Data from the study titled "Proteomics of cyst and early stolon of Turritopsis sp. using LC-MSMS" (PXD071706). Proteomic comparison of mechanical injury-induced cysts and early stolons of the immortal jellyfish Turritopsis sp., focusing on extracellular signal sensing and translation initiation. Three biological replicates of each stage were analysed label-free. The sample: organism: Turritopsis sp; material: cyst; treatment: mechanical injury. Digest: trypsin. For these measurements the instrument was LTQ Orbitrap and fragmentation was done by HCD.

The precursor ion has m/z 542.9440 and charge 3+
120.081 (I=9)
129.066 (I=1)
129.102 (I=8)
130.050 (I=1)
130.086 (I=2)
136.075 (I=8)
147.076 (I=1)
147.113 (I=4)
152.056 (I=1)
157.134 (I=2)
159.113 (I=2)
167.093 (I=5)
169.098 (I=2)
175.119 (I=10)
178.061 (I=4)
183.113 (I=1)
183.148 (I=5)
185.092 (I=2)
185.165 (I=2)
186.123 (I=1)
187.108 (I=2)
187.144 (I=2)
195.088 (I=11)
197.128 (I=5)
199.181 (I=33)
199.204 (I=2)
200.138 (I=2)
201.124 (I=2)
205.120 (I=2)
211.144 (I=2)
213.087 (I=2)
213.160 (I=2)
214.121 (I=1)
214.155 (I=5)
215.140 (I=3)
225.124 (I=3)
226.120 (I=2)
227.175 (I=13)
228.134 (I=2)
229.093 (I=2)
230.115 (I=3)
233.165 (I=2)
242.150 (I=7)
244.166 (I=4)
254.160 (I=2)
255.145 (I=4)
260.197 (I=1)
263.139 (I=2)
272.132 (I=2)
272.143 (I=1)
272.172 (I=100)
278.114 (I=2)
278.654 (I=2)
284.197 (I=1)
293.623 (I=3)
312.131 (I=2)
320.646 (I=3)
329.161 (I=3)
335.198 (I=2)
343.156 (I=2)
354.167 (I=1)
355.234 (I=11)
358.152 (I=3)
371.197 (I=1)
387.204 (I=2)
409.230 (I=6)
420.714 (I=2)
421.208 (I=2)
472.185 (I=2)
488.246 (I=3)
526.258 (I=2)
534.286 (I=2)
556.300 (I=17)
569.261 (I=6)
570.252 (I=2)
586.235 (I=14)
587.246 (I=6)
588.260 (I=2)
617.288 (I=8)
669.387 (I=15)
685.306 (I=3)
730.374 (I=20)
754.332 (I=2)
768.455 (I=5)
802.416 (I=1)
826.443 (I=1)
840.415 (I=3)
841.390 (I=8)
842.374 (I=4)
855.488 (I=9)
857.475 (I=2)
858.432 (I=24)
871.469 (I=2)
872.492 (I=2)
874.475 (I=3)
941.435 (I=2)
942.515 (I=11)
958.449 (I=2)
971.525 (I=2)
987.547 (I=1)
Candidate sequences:
  GHYNNVSSVIFHPR 0.99
Molecular formula: C73H107N23O20 | Theoretical neutral mass: 1625.8063 Da | Precursor error: +2.4 ppm | Bond coverage: 11 of 13 | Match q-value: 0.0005 | Neutral mass: 1625.810 Da
Explained peaks: y1 (175.119), y2 (272.172), y3 (409.230), y3 2+ (205.120), y4 (556.300), y4 2+ (278.654), y5 (669.387), y5 2+ (335.198), y6 (768.455), y7 (855.488), y8 (942.515), b2 (195.088), b3 (358.152), b5 (586.235), b5 2+ (293.623), b6 (685.306), b6 2+ (343.156), b9 (958.449), y2-H2O (254.160), y2-NH3 (255.145), b7-H2O (754.332), a2 (167.093), internal VS-CO (159.113), internal VS-H2O (169.098), internal VI-CO (185.165), internal NV-CO (186.123), internal VS (187.108), internal VI (213.160), internal NV (214.121), internal NN (229.093), internal YN (278.114), imm. F (120.081), imm. Y (136.075)